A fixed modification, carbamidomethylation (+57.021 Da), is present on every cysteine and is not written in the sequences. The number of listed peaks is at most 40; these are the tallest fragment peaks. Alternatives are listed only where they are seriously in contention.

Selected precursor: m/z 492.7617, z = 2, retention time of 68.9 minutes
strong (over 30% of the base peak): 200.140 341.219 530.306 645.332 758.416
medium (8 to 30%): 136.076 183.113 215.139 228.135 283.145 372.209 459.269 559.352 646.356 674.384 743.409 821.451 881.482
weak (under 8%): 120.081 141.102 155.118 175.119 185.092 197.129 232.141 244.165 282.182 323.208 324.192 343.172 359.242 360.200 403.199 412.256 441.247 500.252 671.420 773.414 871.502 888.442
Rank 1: YFDTVLAR
Confidence in the match: 99%
PTMs: none
Chemical formula: C46H69N11O13
Monoisotopic mass: 983.5076 Da
Source protein: Probable glycine dehydrogenase (decarboxylating) (gcvP, P9WN53)
Location: 384-391
Taxon: Mycobacterium tuberculosis
Stretches of unproven order: T4-V5, L6-A7
What each peak is: 674.38 (y6), 136.08 (immonium Y), 283.15 (a2), 821.45 (y7), 559.35 (y5), 175.12 (y1), 120.08 (immonium F), 359.24 (y3)

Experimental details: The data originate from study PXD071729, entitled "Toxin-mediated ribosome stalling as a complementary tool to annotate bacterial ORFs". Species of origin: Mycobacterium tuberculosis H37Rv. Digestion protease: trypsin. Acquisition instrument: Orbitrap Eclipse.